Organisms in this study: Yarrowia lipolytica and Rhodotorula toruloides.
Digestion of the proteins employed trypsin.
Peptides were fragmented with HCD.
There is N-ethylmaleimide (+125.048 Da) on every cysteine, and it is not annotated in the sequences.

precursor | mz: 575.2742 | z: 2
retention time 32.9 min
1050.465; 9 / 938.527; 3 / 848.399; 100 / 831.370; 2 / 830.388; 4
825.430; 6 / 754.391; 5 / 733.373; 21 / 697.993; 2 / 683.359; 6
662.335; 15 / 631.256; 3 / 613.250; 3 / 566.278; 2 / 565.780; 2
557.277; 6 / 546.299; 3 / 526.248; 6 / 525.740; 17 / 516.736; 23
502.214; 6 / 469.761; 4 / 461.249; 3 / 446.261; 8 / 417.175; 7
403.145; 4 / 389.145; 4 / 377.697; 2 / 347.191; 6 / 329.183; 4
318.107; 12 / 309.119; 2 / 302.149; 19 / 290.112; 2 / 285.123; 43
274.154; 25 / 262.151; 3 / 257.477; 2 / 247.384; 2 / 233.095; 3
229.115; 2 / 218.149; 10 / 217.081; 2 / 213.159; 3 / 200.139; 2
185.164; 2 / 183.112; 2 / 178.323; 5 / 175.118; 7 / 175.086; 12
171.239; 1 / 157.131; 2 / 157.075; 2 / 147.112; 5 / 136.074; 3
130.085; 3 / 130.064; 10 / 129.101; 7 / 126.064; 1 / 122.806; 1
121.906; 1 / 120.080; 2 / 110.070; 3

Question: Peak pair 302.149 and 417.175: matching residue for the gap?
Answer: The interval measures 115.026 and matches aspartate (D), residue mass 115.027.

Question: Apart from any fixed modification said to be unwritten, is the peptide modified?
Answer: Yep: oxidation on W2.

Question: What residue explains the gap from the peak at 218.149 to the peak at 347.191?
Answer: The two peaks differ by 129.042; this matches glutamate (E), residue mass 129.043.

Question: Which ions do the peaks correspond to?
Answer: 147.112: y1, 218.149: y2, 347.191: y3, 446.261: y4, 662.335: y6, 733.373: y7, 848.399: y8, 1050.465: y9, 525.740: y9^2, 302.149: b2, 417.175: b3, 129.101: y1-H2O, 130.085: y1-NH3, 200.139: y2-H2O, 329.183: y3-H2O, 830.388: y8-H2O, 831.370: y8-NH3, 516.736: y9-H2O^2, 274.154: a2, 217.081: int. SE, 290.112: int. W[Oxidation]D-CO, 318.107: int. W[Oxidation]D, 389.145: int. W[Oxidation]DA, 403.145: int. DASE

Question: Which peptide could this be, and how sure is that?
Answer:
#1 VW[Oxidation]DASEVEAK - 90%

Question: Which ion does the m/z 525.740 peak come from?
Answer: The ion observed at m/z 525.740 is y9^2. It represents the last 9 residues (WDASEVEAK), charge 2+.

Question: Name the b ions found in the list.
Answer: b2 and b3.